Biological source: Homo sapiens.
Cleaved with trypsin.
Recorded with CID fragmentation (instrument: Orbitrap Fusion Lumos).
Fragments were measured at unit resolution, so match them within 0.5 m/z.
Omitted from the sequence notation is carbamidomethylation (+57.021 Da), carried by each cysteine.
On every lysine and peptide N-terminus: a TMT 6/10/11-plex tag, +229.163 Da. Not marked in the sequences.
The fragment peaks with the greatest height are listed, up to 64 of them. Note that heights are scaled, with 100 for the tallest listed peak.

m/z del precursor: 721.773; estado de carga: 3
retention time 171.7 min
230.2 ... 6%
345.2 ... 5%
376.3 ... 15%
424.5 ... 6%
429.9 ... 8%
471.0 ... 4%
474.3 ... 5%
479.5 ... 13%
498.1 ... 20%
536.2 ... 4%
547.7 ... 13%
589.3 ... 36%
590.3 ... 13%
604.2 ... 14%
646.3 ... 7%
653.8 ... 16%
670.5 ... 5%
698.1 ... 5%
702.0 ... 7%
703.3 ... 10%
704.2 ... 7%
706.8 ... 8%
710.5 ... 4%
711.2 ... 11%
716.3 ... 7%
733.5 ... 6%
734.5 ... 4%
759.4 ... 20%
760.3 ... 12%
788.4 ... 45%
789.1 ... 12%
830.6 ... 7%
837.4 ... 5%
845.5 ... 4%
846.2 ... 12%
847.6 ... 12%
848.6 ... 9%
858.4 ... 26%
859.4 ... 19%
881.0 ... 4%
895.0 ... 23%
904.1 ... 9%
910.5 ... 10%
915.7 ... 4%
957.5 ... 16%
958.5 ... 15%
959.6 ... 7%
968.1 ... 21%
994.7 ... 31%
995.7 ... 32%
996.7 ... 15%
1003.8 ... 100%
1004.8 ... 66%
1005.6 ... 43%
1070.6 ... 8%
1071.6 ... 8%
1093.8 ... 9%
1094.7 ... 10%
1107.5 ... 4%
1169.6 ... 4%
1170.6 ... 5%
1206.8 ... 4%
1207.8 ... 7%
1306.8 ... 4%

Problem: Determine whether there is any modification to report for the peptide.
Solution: Modifications to report: none.

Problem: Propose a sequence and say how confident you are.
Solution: DEDGLVVLVFNKK (high, 99%)

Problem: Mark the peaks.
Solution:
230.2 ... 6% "unknown"
345.2 ... 5% "b1"
376.3 ... 15% "y1"
424.5 ... 6% "y3^2"
429.9 ... 8% "b6^2"
471.0 ... 4% "unknown"
474.3 ... 5% "b2"
479.5 ... 13% "b7^2"
498.1 ... 20% "y4^2"
536.2 ... 4% "unknown"
547.7 ... 13% "unknown"
589.3 ... 36% "b3"
590.3 ... 13% "b3 M+1"
604.2 ... 14% "y6^2"
646.3 ... 7% "b4"
653.8 ... 16% "y7^2"
670.5 ... 5% "unknown"
698.1 ... 5% "unknown"
702.0 ... 7% "unknown"
703.3 ... 10% "y8^2"
704.2 ... 7% "unknown"
706.8 ... 8% "unknown"
710.5 ... 4% "unknown"
711.2 ... 11% "unknown"
716.3 ... 7% "unknown"
733.5 ... 6% "y2"
734.5 ... 4% "unknown"
759.4 ... 20% "b5"
760.3 ... 12% "b5 M+1"
788.4 ... 45% "y10^2"
789.1 ... 12% "unknown"
830.6 ... 7% "y3-NH3"
837.4 ... 5% "unknown"
845.5 ... 4% "y11^2"
846.2 ... 12% "unknown"
847.6 ... 12% "y3"
848.6 ... 9% "unknown"
858.4 ... 26% "b6"
859.4 ... 19% "unknown"
881.0 ... 4% "unknown"
895.0 ... 23% "b12^2"
904.1 ... 9% "unknown"
910.5 ... 10% "y12^2"
915.7 ... 4% "unknown"
957.5 ... 16% "b7"
958.5 ... 15% "unknown"
959.6 ... 7% "unknown"
968.1 ... 21% "unknown"
994.7 ... 31% "y4"
995.7 ... 32% "unknown"
996.7 ... 15% "unknown"
1003.8 ... 100% "unknown"
1004.8 ... 66% "unknown"
1005.6 ... 43% "unknown"
1070.6 ... 8% "b8"
1071.6 ... 8% "unknown"
1093.8 ... 9% "y5"
1094.7 ... 10% "unknown"
1107.5 ... 4% "unknown"
1169.6 ... 4% "b9"
1170.6 ... 5% "unknown"
1206.8 ... 4% "y6"
1207.8 ... 7% "unknown"
1306.8 ... 4% "unknown"

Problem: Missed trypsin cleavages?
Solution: Yes: after K12 (1 in all).

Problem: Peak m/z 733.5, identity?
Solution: The ion observed at m/z 733.5 is y2. It represents the last 2 residues (KK), charge 1+.